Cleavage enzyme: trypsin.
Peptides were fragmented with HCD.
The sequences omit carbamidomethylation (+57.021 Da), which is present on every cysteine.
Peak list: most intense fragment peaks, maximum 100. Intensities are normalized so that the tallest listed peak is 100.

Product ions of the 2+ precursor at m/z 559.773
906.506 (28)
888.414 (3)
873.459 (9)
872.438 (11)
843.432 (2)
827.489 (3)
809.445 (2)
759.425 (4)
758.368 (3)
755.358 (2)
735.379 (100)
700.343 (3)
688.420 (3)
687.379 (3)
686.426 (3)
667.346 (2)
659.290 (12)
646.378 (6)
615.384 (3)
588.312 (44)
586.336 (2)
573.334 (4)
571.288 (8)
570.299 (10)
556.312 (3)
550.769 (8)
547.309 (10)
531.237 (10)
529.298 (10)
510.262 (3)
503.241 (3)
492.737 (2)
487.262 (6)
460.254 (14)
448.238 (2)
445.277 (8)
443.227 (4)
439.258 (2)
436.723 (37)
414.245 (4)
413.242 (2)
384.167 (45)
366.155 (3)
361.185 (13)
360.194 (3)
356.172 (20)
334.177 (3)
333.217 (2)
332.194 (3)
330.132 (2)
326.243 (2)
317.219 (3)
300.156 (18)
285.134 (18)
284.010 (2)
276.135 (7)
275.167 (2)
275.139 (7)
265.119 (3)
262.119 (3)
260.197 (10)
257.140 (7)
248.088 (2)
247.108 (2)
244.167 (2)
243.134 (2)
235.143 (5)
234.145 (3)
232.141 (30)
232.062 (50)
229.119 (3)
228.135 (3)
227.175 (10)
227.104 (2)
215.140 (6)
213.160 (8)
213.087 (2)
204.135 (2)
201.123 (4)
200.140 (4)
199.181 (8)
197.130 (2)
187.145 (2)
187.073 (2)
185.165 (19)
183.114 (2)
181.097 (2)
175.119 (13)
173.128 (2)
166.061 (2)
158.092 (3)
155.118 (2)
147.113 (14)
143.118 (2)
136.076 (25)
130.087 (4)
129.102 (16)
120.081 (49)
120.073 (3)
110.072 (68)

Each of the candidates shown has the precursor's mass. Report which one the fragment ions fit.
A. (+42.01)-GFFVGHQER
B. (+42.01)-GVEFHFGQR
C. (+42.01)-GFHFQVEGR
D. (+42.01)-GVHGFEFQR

C ((+42.01)-GFHFQVEGR). b and y ions matched to peaks: 5 for A, 3 for B, 14 for C and 2 for D.

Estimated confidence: 99%
Annotation:
y(1) +R	175.119
y(2) +G	232.141
y(3) +E	361.185
y(4) +V	460.254
y(5) +Q	588.312
y(6) +F	735.379
y(7) +H	872.438
y(7)^2	436.723
y(8)^2 +F	510.262
b(2) +(+42.01)-GF	247.108
b(3) +H	384.167
b(4) +F	531.237
b(5) +Q	659.290
b(6) +V	758.368
y(1)-NH3	158.092
y(4)-NH3	443.227
y(5)-H2O	570.299
y(5)-NH3	571.288
b(3)-H2O	366.155
a(3)	356.172
a(4)	503.241
precursor-H2O^2	550.769
internal-EG	187.073
internal-QV-CO	200.140
internal-VE-CO	201.123
internal-QV	228.135
internal-VE	229.119
internal-FH-CO	257.140
internal-FQ	276.135
internal-FH	285.134
immonium H	110.072
immonium F	120.081